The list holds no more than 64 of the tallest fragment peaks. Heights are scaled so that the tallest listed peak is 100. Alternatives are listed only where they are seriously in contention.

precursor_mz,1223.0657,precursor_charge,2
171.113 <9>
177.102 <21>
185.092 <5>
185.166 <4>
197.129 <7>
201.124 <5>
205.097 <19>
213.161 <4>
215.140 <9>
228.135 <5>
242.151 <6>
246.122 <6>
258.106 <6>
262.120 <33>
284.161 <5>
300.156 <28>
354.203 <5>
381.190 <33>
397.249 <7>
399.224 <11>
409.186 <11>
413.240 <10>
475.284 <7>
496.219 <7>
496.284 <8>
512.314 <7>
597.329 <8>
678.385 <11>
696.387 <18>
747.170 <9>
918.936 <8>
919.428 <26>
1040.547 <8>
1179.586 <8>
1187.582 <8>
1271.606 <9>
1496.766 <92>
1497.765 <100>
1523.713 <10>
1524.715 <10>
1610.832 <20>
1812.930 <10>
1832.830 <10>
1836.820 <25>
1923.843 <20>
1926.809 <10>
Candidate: GFGFISPTDGGDDLFC[+57.0215]HFSQIK (high)
Modified residues: carbamidomethylation on C16; Formula: C111H157N27O34S; Observed mass: 2444.117 Da
Interpreted peaks: b3 (262.120), a4 (381.190), y7 (919.428), y16 (1836.820), a2 (177.102), y17 (1923.843), b2 (205.097), int ISPT (399.224), b4 (409.186), y13 M+1 (1524.715), y13 (1523.713), y9 (1179.586), y4 (475.284)

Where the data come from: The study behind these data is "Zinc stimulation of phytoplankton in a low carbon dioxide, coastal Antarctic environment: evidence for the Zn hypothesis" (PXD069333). Proteins were digested with trypsin. MS/MS acquired on Orbitrap Fusion.